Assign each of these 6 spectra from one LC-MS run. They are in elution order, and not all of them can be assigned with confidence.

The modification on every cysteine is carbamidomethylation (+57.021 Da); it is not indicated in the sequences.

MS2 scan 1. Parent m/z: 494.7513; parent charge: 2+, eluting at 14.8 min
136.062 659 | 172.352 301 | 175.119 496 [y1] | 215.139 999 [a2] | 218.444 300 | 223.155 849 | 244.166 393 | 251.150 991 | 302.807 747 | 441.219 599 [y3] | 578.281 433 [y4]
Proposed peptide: ELAPHHER
Assignment confidence: 0.90
Not ruled out: none

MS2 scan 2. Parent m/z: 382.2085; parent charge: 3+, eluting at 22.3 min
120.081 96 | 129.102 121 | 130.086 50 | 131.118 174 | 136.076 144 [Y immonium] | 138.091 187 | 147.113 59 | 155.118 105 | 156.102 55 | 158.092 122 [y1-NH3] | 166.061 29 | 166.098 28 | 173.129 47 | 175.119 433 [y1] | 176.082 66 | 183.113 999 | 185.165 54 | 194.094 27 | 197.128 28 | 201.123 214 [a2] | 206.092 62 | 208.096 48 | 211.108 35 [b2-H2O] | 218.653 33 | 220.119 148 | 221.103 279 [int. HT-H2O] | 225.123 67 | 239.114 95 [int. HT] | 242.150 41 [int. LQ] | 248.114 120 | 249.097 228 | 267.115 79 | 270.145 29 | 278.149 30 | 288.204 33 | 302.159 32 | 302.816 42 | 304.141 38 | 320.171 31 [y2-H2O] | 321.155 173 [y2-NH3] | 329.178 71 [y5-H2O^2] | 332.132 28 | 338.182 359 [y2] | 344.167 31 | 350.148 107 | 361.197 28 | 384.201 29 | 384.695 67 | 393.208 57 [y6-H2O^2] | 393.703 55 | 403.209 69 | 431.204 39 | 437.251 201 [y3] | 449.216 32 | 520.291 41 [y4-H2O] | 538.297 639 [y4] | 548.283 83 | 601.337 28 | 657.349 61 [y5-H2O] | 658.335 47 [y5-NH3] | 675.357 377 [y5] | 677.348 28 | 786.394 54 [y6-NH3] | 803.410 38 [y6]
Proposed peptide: EVLQHTVYR
Assignment confidence: 0.99
Not ruled out: none

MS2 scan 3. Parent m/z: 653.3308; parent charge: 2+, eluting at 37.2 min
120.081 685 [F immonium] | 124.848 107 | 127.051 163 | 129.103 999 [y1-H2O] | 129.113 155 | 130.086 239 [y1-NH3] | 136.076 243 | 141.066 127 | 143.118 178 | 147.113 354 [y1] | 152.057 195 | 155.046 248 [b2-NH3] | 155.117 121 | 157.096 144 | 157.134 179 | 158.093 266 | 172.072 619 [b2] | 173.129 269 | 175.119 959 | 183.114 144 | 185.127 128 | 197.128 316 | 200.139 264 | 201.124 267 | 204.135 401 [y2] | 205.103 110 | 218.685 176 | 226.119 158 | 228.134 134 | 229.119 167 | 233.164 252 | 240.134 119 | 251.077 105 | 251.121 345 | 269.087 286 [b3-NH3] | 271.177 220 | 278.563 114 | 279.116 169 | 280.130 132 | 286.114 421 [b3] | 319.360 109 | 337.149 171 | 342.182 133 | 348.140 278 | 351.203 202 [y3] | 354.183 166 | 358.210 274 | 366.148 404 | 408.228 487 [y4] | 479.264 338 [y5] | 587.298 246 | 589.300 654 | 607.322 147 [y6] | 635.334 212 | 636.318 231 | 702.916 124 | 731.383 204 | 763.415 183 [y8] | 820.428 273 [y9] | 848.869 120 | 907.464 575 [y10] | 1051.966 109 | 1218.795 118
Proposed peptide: GNNLSGGVQAGFGK
Assignment confidence: 0.99
Not ruled out: none

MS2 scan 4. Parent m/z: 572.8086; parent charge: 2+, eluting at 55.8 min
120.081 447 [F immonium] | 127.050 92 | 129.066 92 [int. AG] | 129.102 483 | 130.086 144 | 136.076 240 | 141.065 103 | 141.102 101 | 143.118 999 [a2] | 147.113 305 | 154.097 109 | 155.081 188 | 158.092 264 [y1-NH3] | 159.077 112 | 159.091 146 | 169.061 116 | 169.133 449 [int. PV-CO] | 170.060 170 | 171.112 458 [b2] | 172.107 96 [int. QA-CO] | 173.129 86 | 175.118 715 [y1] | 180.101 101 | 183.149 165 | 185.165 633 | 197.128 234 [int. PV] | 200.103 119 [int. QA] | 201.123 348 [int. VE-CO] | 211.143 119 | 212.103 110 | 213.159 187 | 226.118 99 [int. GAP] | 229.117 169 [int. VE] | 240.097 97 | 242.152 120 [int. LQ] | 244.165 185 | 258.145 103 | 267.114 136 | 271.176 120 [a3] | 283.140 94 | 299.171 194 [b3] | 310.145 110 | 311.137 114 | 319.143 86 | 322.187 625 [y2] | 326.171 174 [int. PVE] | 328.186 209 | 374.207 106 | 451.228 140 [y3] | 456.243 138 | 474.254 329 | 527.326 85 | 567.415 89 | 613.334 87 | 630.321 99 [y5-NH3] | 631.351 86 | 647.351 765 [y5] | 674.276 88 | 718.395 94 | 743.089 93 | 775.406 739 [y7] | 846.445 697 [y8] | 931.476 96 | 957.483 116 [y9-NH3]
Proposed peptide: GLQAGAPVEFR
Assignment confidence: 0.99
Not ruled out: none

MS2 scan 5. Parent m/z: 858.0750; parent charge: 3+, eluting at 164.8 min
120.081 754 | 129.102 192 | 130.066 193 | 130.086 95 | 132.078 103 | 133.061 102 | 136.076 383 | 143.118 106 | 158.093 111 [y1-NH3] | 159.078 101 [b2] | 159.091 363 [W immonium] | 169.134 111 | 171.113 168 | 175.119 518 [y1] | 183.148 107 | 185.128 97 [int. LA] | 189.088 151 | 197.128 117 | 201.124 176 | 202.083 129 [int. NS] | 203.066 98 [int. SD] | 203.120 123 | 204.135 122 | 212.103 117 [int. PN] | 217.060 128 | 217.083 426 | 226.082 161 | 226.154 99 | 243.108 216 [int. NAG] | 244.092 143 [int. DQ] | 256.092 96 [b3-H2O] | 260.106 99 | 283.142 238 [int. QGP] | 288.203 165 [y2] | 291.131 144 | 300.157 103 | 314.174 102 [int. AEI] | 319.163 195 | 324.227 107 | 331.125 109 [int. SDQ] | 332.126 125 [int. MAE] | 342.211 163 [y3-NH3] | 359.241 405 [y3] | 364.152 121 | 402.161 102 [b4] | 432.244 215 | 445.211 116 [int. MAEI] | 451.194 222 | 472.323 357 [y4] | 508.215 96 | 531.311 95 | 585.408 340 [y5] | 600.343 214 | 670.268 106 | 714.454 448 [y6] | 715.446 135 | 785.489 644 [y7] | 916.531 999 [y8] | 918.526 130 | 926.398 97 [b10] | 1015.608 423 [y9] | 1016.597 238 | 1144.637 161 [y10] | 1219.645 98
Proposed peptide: ASDQGPNAGQWDNSEVMAEILALR
Assignment confidence: 0.99
Not ruled out: none
Apparently also in the isolation window: SEFYADFVNLVIDGK/2 at m/z 858.93, with 204.135 is y2; 217.083 is b2; 319.163 is y3; 364.152 is b3; 432.244 is y4; 531.311 is y5

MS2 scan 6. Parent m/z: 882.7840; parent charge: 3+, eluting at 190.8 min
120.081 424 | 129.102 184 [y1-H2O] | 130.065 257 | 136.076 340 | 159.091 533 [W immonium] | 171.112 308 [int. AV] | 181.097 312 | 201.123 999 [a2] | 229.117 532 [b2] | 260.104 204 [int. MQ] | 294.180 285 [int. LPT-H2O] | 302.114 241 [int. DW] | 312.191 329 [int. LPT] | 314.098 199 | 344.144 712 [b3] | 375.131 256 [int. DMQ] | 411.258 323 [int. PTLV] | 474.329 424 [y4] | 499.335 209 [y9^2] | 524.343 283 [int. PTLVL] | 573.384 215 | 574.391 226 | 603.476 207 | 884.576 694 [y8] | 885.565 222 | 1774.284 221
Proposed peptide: DLDMQMIDWAVDSELPTLVLLTK
Assignment confidence: 0.60
Not ruled out: something else [0.40]

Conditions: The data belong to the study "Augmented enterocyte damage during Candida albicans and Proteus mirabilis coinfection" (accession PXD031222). Organisms in this study: Candida albicans and Proteus mirabilis HI4320. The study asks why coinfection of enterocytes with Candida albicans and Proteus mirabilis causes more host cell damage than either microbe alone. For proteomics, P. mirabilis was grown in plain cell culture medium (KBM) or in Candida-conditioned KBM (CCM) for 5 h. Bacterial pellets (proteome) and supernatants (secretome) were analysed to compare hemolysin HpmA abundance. Sample conditions: strain: HI4320; medium: KBM cell culture medium; treatment: none (unconditioned medium); time: 5 h. Digestion: trypsin. The instrument in this experiment was Q Exactive HF.